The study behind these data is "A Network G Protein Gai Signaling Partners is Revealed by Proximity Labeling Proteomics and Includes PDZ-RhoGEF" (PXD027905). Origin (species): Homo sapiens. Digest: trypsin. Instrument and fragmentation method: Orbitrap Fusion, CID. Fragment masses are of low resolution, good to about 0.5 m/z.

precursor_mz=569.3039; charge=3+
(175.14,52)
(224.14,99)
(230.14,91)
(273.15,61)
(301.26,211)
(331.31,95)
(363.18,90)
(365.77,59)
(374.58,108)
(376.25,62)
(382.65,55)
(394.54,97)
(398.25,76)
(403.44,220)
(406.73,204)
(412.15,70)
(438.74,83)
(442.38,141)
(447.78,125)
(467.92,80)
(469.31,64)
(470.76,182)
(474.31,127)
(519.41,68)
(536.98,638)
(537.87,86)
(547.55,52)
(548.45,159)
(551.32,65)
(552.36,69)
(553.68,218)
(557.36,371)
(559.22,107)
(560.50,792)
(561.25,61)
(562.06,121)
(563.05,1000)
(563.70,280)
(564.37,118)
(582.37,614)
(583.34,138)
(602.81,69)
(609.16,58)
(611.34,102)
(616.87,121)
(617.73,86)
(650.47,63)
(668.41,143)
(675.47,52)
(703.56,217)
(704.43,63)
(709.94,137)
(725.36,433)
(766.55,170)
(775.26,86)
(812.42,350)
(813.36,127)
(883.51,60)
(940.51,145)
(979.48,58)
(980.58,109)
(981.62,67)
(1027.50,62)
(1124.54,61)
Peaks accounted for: 175.14 y1, 474.31 y3, 611.34 y4, 668.41 y5, 725.36 y6, 363.18 y6++, 812.42 y7, 406.73 y7++, 883.51 y8, 442.38 y8++, 940.51 y9, 470.76 y9++, 1027.50 y10, 1124.54 y11, 563.05 y11++, 703.56 y14++, 469.31 y14+++, 301.26 b1, 398.25 b2, 582.37 b4, 447.78 b8++, 548.45 b11++, 616.87 b12++, 709.94 b13++, 650.47 y5-H2O, 564.37 b4-H2O, 403.44 b7-H2O++, 438.74 b8-H2O++, 273.15 a1, 766.55 b6 or b14++, 563.70 prec-H2O+++, 583.34 b4 M+1, 813.36 y7 M+1
Top hit: [+229.1629]-APPSPSGASGGHWLR
Confidence: near certain
Mods: a TMT 6/10/11-plex tag on the N-terminus; Mass error: -0.0 ppm; Backbone bonds with an ion: 13 of 14; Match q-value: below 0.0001; Protein match: Inositol 1,4,5-trisphosphate receptor-interacting protein-like 2 (ITPRIPL2, Q3MIP1); Protein's organism: Homo sapiens; Residues the ladder does not order: P3-S4